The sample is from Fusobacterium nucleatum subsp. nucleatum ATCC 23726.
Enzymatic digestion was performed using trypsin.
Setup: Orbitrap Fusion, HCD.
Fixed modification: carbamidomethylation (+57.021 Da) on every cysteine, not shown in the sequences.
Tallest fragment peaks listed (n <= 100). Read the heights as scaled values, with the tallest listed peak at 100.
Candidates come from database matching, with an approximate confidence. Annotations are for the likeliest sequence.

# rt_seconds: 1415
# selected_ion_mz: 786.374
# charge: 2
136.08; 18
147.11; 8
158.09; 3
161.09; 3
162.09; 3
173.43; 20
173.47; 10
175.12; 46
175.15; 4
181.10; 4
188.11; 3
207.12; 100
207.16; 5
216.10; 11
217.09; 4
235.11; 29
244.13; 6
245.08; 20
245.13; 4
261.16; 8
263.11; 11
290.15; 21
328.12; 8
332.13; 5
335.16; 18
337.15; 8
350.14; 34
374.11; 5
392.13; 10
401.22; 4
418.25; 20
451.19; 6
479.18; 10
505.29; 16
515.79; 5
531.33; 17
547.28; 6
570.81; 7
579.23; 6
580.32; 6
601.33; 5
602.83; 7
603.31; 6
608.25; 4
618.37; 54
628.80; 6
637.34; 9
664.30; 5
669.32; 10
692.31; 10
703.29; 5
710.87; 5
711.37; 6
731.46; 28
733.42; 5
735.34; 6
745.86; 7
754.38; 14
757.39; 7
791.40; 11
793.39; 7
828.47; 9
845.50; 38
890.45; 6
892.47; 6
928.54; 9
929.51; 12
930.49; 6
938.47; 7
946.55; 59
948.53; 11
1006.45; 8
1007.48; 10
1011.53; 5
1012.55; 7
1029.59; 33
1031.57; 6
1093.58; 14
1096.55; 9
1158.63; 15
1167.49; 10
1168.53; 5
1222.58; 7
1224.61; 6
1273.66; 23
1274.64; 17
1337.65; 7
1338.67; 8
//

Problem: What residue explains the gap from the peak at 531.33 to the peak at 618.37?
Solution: Spacing 87.04 -> serine (S), residue mass 87.03.

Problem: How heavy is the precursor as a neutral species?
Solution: Take the m/z, subtract 1.00728, multiply what remains by 2, and you get 1570.733 Da.

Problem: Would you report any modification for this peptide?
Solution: Yes: oxidation on M5.

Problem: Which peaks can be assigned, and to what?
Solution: 175.12 [y1], 290.15 [y2], 418.25 [y3], 531.33 [y4], 618.37 [y5], 731.46 [y6], 845.50 [y7], 946.55 [y8], 1093.58 [y9], 1337.65 [y11], 669.32 [y11^2], 235.11 [b2], 350.14 [b3], 479.18 [b4], 401.22 [y3-NH3], 828.47 [y7-NH3], 928.54 [y8-H2O], 929.51 [y8-NH3], 1029.59 [y9-CH4SO], 1158.63 [y10-CH4SO], 603.31 [y10-NH3^2], 1273.66 [y11-CH4SO], 637.34 [y11-CH4SO^2], 332.13 [b3-H2O], 207.12 [a2], 451.19 [a4], 188.11 [internal TN-CO], 216.10 [internal TN], 244.13 [internal KD], 245.08 [internal DE], 263.11 [internal FD]

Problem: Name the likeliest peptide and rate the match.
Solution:
  SFDEM(+15.99)TNLSLKDR (confidence 99%)

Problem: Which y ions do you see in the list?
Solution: y1, y2, y3, y4, y5, y6, y7, y8, y9 and y11.

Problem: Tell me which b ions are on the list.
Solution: b2, b3 and b4.

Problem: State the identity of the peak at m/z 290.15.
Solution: m/z 290.15 corresponds to y2, i.e. the last 2 residues (DR), charge 1+.

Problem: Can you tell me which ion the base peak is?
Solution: m/z 207.12 is labelled a2, which refers to the first 2 residues (SF), charge 1+, minus CO.